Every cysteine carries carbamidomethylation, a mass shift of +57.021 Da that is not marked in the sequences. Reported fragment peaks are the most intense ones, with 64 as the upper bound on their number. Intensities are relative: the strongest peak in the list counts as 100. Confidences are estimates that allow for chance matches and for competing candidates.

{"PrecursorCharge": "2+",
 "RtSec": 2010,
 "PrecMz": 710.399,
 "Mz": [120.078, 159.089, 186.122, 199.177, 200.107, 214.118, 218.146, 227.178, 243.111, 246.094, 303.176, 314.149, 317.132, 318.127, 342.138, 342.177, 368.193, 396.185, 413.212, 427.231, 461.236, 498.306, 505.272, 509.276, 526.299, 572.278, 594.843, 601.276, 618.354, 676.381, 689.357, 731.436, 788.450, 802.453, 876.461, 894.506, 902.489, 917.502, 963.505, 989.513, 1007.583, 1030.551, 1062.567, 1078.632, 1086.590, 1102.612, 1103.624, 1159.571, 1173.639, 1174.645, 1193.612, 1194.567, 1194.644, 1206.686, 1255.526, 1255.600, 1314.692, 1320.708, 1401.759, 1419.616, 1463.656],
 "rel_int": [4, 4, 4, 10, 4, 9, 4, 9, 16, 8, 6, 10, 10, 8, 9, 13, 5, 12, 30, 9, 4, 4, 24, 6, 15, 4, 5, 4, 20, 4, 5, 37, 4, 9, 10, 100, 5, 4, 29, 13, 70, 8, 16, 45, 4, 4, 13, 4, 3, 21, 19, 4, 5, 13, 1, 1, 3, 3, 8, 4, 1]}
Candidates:
* VNQAIYLLTTGAR: more likely than not
* VNQAIYLITTGAR: less likely
I/L variants: identical fragment masses.
Observed mass: 1418.783 Da
Fragment assignments (top candidate):
mz,ion
303.176,y3+
505.272,y5+
618.354,y6+
731.436,y7+
894.506,y8+
1007.583,y9+
1078.632,y10+
1206.686,y11+
1320.708,y12+
214.118,b2+
342.177,b3+
413.212,b4+
526.299,b5+
689.357,b6+
802.453,b7+
1174.645,b11+
594.843,y11-H2O++
396.185,b4-NH3+
509.276,b5-NH3+
186.122,a2+
498.306,a5+
427.231,internal NQAI

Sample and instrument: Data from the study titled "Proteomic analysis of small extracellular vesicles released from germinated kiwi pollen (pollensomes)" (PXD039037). Source organism: Actinidia chinensis. Experimental condition: material: extracellular vesicles from pollen; treatment: germinated pollen; medium: germination medium (10% sucrose, boric acid, calcium nitrate). Peptides were produced with trypsin as the protease. The instrument used was TripleTOF 6600.